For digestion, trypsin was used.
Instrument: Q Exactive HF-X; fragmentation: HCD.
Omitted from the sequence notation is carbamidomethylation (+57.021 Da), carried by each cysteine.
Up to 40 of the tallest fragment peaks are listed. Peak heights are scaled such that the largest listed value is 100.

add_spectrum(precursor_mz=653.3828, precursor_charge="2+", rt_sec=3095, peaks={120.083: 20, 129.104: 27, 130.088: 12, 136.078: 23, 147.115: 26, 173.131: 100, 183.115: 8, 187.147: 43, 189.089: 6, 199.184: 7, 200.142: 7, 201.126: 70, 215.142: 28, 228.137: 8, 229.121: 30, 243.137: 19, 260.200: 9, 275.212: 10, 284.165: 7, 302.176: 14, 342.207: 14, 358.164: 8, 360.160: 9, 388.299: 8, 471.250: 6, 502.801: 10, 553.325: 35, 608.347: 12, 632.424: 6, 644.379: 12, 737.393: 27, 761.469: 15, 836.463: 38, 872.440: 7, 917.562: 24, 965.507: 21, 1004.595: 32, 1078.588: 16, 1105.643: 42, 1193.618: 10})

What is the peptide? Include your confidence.
SLTSGVEMLLKK
Reliability: 0.99
Other candidates: none found

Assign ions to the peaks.
129.104 -> y1-18 | 130.088 -> y1-17 | 147.115 -> y1 | 173.131 -> a2 | 183.115 -> b2-18 | 187.147 -> internal LT-28 | 189.089 -> internal TS | 201.126 -> b2 | 215.142 -> internal LT | 275.212 -> y2 | 284.165 -> b3-18 | 302.176 -> b3 | 388.299 -> y3 | 502.801 -> y9^2+ | 553.325 -> y10^2+ | 632.424 -> y5 | 644.379 -> prec-18^2+ | 761.469 -> y6 | 917.562 -> y8 | 1004.595 -> y9 | 1105.643 -> y10
Likely co-fragmented peptide: LDLEVEANYIK/2 at m/z 653.86, with 229.121 -> b2 | 260.200 -> y2 | 342.207 -> b3 | 471.250 -> b4 | 608.347 -> y5 | 737.393 -> y6 | 836.463 -> y7 | 965.507 -> y8 | 1078.588 -> y9 | 1193.618 -> y10